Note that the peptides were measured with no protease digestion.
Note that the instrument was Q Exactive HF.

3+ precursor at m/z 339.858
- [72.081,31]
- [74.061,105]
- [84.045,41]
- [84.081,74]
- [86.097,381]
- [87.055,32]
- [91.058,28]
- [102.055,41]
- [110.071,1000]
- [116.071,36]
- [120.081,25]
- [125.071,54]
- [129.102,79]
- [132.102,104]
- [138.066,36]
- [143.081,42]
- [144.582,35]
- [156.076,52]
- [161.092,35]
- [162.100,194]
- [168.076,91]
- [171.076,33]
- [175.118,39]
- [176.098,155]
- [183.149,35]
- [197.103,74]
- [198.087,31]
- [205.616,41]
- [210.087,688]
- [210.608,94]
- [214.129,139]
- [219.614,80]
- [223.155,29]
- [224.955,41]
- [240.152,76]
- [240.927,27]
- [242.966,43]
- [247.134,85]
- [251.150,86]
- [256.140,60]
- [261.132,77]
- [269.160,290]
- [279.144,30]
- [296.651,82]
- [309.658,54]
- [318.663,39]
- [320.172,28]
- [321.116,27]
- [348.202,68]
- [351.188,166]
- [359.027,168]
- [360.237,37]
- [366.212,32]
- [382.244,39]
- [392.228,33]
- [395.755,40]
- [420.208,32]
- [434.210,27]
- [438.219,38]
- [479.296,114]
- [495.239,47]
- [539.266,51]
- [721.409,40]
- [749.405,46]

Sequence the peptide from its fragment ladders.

Neutral precursor mass: 1016.552 Da, from m/z 339.858 at charge 3+.

Stepping through the y ions from the C-terminus, beginning from water plus a proton (19.018):
y1 132.102: +113.084 = L/I
y2 269.160: +137.058 = H
y3 382.244: +113.084 = L/I
y4 479.296: +97.052 = P
The last y ion falls 538.26 short of MH+, which corresponds to a stretch that the mass alone does not identify

b ions: N-terminus first, starting mass one proton (1.007):
b2 214.129: +213.122 = possibly G + R, or N + V
b3 351.188: +137.059 = H
b4 438.219: +87.031 = S
b5 539.266: +101.047 = T
b7 749.405: +210.139 = possibly L/I + P
From the end of the b ladder to the whole peptide (MH+, less water): 250.14 = possibly H + L/I

That gives <gap 213.122>HSTPLHL; these steps do not settle the rest. L = Leu or Ile.

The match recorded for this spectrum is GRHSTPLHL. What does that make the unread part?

213.122: GR, 213.123 by calculation
The whole peptide comes to 1016.552 Da, against 1016.552 measured.

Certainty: confident, 99%
Peak assignments: imm(H) 110.071, imm(L/I) 86.097, y2 269.160, b3 351.188, b3^2 176.098, b2 214.129, y4 479.296, imm(T) 74.061, y1 132.102, b4-H2O^2 210.608, y2-H2O 251.150, b4^2 219.614, b5-H2O^2 261.132, y4^2 240.152, b2-NH3 197.103, int. PLH 348.202, b6-H2O^2 309.658, b5 539.266, b7 749.405, a7 721.409, y3 382.244, b6^2 318.663, b4 438.219, b4-H2O 420.208